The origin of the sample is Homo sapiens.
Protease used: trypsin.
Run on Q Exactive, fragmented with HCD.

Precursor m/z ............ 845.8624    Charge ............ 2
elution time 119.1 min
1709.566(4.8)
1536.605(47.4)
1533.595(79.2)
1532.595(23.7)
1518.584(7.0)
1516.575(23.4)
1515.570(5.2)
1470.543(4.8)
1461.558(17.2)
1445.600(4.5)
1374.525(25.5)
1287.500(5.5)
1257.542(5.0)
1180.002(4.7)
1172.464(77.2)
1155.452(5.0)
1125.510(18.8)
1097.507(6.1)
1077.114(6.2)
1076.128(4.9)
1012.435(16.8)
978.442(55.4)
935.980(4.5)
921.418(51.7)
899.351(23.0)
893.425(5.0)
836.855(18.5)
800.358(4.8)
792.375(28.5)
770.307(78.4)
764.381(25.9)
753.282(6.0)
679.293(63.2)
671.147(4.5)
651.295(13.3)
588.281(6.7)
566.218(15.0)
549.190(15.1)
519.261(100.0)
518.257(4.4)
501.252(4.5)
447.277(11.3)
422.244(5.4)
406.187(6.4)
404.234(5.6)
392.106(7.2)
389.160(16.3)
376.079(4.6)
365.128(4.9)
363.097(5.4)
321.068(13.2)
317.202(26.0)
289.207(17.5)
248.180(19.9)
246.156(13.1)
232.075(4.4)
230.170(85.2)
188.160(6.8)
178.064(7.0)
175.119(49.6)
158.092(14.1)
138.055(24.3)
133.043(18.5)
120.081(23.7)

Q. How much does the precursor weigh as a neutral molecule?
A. 1689.710 Da, from (m/z − 1.00728) × 2.

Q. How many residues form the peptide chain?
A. Residue count: 12.

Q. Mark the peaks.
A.
175.119 → y1
246.156 → y2
406.187 → y3
566.218 → y4
770.307 → y6
899.351 → y7
1012.435 → y8
1172.464 → y9
1287.500 → y10
1374.525 → y11
317.202 → b1
404.234 → b2
519.261 → b3
679.293 → b4
792.375 → b5
921.418 → b6
978.442 → b7
1125.510 → b8
158.092 → y1-NH3
389.160 → y3-NH3
549.190 → y4-NH3
753.282 → y6-NH3
501.252 → b3-H2O
289.207 → a1
651.295 → a4
764.381 → a5
893.425 → a6
1097.507 → a8
836.855 → parent-H2O 2+
232.075 → int(C(+57.02)A)
321.068 → int(C(+57.02)C(+57.02))
363.097 → int(SDC(+57.02))
365.128 → int(GFC(+57.02))
392.106 → int(C(+57.02)C(+57.02)A)
120.081 → F immonium
133.043 → C(cam) immonium
230.170 → cleaved tag

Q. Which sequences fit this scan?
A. (+229.16)-SSDC(+57.02)IEGFC(+57.02)C(+57.02)AR
Confidence: 99%

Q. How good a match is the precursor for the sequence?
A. By calculation the m/z is 845.8629, which means an error of -0.6 ppm.

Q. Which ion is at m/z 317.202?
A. m/z 317.202: b1, the first residue (S), charge 1+.

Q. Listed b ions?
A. b1, b2, b3, b4, b5, b6, b7 and b8.